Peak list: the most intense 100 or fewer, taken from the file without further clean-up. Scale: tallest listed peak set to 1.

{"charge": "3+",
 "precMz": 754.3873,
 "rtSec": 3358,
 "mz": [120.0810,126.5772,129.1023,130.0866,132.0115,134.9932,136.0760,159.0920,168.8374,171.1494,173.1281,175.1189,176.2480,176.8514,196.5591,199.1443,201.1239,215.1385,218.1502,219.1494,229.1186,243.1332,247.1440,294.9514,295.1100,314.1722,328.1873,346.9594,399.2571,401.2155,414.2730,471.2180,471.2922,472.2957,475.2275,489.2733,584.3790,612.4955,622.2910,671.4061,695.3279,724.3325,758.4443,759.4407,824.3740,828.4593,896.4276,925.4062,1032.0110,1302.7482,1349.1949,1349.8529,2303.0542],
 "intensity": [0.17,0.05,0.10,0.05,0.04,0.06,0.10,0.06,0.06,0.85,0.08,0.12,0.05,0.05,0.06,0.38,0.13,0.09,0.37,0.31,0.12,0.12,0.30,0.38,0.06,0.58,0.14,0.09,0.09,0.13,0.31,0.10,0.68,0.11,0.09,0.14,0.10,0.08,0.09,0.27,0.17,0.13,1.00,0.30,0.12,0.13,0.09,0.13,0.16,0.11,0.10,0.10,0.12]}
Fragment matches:
758.44,y8
471.29,y5
218.15,y2
414.27,y4
219.15,a2
247.14,b2
759.44,y8 iso1
671.41,y7
120.08,immonium F
489.27,b4
201.12,y2-NH3
828.46,b7
243.13,internal-LE
472.30,y5 iso1
584.38,y6
129.10,y1-H2O
215.14,internal-LE-CO
130.09,y1-NH3
Matches:
- FVLEPELMSGAN(+0.98)DVSSLGPVAK (confidence 50%)
- FVLEPELMSGANDVSSLGPVAK isolated at M+1 (confidence 40%)
Either deamidation, or the instrument picked a heavier isotope.
From protein: UDP-glucose:glycoprotein glucosyltransferase 2 (UGGT2, Q9NYU1)
Position in protein: 1017-1038
Organism: Homo sapiens

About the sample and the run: Sample organism: Homo sapiens. Peptides were produced with trypsin as the protease. Fragmentation = HCD.